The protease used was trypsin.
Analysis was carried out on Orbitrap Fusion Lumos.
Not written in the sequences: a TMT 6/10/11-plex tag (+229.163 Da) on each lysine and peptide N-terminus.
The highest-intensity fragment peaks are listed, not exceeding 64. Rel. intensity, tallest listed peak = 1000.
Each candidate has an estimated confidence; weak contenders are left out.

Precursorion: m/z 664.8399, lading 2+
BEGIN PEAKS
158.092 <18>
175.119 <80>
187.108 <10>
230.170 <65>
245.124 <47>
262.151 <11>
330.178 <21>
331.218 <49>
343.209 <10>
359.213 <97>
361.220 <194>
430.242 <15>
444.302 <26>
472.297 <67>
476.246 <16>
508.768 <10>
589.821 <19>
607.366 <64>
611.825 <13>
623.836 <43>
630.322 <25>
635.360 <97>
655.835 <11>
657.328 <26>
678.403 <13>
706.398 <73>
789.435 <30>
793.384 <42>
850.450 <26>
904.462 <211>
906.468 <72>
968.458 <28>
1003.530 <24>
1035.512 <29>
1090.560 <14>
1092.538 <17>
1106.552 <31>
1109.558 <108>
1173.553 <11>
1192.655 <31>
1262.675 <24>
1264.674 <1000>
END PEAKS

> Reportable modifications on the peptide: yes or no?
The answer is yes: oxidation on M5.

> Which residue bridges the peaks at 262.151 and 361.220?
The distance between the peaks is 99.069, which fits the residue mass of valine (V), 99.068.

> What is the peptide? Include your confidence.
ELYAM[Oxidation]DVSR, very strong

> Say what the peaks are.
ion	m/z
y1-NH3	158.092
y1	175.119
cleaved tag	230.170
y2-NH3	245.124
y2	262.151
a1	331.218
y3-H2O	343.209
b1	359.213
y3	361.220
a2	444.302
b2	472.297
y4	476.246
a3	607.366
y6-CH4SO	630.322
b3	635.360
prec-H2O++	655.835
a4	678.403
b4	706.398
b5-CH4SO	789.435
y7-CH4SO	793.384
b6-CH4SO	904.462
y8-CH4SO	906.468
b6	968.458
b7-CH4SO	1003.530
b8-CH4SO	1090.560